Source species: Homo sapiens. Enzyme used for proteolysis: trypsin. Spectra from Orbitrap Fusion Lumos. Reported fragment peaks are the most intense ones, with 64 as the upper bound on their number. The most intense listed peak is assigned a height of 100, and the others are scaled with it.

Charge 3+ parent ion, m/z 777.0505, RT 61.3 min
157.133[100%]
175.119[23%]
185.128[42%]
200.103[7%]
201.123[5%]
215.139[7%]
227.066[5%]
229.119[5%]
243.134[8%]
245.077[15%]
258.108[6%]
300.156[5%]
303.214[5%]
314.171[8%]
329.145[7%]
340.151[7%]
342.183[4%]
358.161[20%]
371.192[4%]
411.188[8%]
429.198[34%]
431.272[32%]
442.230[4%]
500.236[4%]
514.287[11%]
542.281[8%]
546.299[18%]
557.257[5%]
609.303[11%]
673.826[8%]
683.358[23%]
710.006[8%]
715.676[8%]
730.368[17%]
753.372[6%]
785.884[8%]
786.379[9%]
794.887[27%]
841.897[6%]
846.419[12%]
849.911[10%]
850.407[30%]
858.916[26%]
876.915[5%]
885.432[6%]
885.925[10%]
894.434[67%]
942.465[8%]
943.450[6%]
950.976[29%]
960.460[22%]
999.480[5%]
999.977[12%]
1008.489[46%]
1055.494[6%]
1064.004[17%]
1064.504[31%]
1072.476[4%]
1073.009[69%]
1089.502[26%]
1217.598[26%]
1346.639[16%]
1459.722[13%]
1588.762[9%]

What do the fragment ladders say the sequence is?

Precursor record: m/z 777.0505 | charge 3+ | neutral mass 2328.130 Da.

y series, read from the C-terminus, starting from water plus a proton (19.018):
y1 175.119: +156.101 = R
y2 303.214: +128.095 = K
y3 431.272: +128.058 = Q
y4 546.299: +115.027 = D
y5 683.358: +137.059 = H
y6 846.419: +163.061 = Y
y7 960.460: +114.041 = N
y8 1089.502: +129.042 = E
y9 1217.598: +128.096 = K
y10 1346.639: +129.041 = E
y11 1459.722: +113.083 = L/I
y12 1588.762: +129.040 = E
Subtract the last y ion from the whole peptide (MH+): 740.37 = a gap of unknown composition

b-ion ladder, read starting at the N-terminus, from a single proton (1.007):
b2 185.128: +184.121 = a gap that fits A + L/I (order open)
b3 314.171: +129.043 = E
b4 429.198: +115.027 = D
b5 542.281: +113.083 = L/I

b 542.281 plus y 1588.762 differs from the neutral mass plus two protons by 199.10 = a gap that fits A + Q (order open)

That gives [184.121]EDL[199.10]ELEKENYHDQKR; these steps do not settle the rest. L is written for L/I.

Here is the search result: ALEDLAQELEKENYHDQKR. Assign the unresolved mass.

AL weighs 184.121, for the gap of 184.121.
AQ weighs 199.096, for the gap of 199.10.
Its calculated mass is 2328.135 Da, and the precursor gives 2328.130.

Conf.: confident, 99%
Matched peaks:
ion	m/z
y1	175.119
y2	303.214
y3	431.272
y4	546.299
y5	683.358
y5^2	342.183
y6	846.419
y7	960.460
y8	1089.502
y9	1217.598
y9^2	609.303
y10	1346.639
y10^2	673.826
y11	1459.722
y11^2	730.368
y12	1588.762
y12^2	794.887
y13^2	858.916
y14^2	894.434
y15^2	950.976
y16^2	1008.489
y17^2	1073.009
y17^3	715.676
y18^3	753.372
b2	185.128
b3	314.171
b4	429.198
b5	542.281
y8-NH3	1072.476
y12-H2O^2	785.884
y12-NH3^2	786.379
y13-H2O^2	849.911
y13-NH3^2	850.407
y14-H2O^2	885.432
y14-NH3^2	885.925
y16-H2O^2	999.480
y16-NH3^2	999.977
y17-H2O^2	1064.004
y17-NH3^2	1064.504
b4-H2O	411.188
a2	157.133
a5	514.287
AQ internal	200.103
DL-CO internal	201.123
LE-CO internal	215.139
ED-H2O internal	227.066
DL internal	229.119
LE internal	243.134
ED internal	245.077
QE internal	258.108
DLA internal	300.156
AQE internal	329.145
LED-H2O internal	340.151
LED internal	358.161
QEL internal	371.192
LAQE internal	442.230
QELE internal	500.236